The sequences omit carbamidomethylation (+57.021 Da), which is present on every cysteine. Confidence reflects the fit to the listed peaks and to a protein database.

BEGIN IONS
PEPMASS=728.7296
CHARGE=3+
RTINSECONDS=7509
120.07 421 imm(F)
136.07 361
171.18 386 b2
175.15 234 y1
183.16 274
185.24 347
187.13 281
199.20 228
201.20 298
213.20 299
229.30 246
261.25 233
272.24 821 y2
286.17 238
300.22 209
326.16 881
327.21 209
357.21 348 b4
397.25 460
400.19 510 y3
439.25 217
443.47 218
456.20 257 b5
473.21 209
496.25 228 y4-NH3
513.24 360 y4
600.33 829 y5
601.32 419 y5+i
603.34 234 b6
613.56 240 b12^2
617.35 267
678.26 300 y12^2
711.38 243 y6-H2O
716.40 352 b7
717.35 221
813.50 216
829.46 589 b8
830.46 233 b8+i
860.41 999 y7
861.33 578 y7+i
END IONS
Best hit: VAGEVFILPLN[+0.9840]AVMESLQPR
Probability correct: 40%

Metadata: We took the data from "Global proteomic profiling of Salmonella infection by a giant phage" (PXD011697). The sample originates from Salmonella phage SPN3US. The sample: material: cells; medium: M9CA medium with glucose. The peptides come from proteins digested with trypsin. The spectra were recorded on Orbitrap Fusion Lumos. Fragment tolerance: 0.5 m/z.